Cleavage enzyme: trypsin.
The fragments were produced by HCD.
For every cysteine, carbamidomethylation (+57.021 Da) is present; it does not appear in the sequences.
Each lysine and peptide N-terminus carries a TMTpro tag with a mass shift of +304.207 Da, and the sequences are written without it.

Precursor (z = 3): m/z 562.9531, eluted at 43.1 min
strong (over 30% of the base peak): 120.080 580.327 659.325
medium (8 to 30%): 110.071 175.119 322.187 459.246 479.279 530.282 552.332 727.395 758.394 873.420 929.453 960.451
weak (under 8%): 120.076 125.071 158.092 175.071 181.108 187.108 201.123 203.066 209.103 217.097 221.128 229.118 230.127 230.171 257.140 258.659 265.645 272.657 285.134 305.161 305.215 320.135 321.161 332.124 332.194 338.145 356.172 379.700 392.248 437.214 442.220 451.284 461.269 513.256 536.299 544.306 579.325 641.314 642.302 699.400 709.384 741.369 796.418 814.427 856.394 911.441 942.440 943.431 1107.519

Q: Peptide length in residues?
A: It has 12 residues.

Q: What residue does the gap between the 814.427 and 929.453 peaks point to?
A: The match is aspartate (D): gap 115.026, residue mass 115.027.

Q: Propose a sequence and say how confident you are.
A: SSTFSDVEAHFR
Conf.: firm

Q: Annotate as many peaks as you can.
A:
m/z 110.071: Imm-H
m/z 120.080: Imm-F
m/z 158.092: y1-NH3
m/z 175.071: internal SD-CO
m/z 175.119: y1
m/z 181.108: internal AH-CO
m/z 201.123: internal VE-CO
m/z 203.066: internal SD
m/z 209.103: internal AH
m/z 229.118: internal VE
m/z 230.127: y3^2
m/z 257.140: internal HF-CO
m/z 265.645: y4^2
m/z 285.134: internal HF
m/z 305.161: y2-NH3
m/z 305.215: cleaved tag
m/z 320.135: internal EAH-H2O
m/z 321.161: y5-H2O^2
m/z 322.187: y2
m/z 338.145: internal EAH
m/z 356.172: internal AHF
m/z 379.700: y6^2
m/z 392.248: b1
m/z 437.214: y7^2
m/z 442.220: y3-NH3
m/z 451.284: a2
m/z 459.246: y3
m/z 461.269: b2-H2O
m/z 479.279: b2
m/z 513.256: y4-NH3
m/z 530.282: y4
m/z 552.332: a3
m/z 580.327: b3
m/z 641.314: y5-H2O
m/z 642.302: y5-NH3
m/z 659.325: y5
m/z 699.400: a4
m/z 709.384: b4-H2O
m/z 727.395: b4
m/z 741.369: y6-NH3
m/z 758.394: y6
m/z 796.418: b5-H2O
m/z 814.427: b5
m/z 856.394: y7-NH3
m/z 873.420: y7
m/z 911.441: b6-H2O
m/z 929.453: b6
m/z 942.440: y8-H2O
m/z 943.431: y8-NH3
m/z 960.451: y8
m/z 1107.519: y9

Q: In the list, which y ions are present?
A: y1, y2, y3, y4, y5, y6, y7, y8 and y9.

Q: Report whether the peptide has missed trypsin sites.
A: It has none.

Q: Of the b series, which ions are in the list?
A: b1, b2, b3, b4, b5 and b6.

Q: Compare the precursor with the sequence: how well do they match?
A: Error +2.4 ppm vs. calculated m/z 562.9517.